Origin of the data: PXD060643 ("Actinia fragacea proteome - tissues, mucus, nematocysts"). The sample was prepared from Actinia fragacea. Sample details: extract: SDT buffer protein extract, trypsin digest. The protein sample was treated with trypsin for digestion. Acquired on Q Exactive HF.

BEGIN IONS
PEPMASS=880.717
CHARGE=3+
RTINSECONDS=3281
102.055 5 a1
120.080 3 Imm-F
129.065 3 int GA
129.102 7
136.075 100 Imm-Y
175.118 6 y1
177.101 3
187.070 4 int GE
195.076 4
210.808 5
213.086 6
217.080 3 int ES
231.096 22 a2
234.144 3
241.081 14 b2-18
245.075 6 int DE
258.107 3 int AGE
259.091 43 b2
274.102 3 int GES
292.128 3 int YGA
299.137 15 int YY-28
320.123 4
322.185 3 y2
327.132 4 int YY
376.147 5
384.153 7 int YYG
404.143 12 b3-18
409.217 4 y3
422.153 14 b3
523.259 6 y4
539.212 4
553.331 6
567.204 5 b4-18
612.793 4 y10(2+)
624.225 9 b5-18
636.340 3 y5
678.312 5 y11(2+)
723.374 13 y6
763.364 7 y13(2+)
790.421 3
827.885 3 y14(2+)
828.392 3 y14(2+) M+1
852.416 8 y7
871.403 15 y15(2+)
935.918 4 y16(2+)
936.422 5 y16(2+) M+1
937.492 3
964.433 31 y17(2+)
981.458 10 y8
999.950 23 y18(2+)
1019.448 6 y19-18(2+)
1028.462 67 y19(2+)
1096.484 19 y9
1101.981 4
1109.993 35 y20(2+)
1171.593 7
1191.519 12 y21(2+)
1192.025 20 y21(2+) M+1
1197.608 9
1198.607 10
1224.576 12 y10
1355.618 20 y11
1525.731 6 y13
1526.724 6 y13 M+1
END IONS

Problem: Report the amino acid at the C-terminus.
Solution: R = arginine.

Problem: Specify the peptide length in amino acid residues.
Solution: A total of 23 residues.

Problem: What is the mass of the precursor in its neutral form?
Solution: From (m/z − 1.00728) × 3 we get 2639.129 Da.

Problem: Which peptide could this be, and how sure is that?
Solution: EEYYGAGESEGIMKDEESLNSFR
Certainty: very high
Next best: none

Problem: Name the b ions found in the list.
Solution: b2 and b3.

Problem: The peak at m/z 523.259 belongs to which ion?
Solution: m/z 523.259 is due to y4, that is, the last 4 residues (NSFR), charge 1+.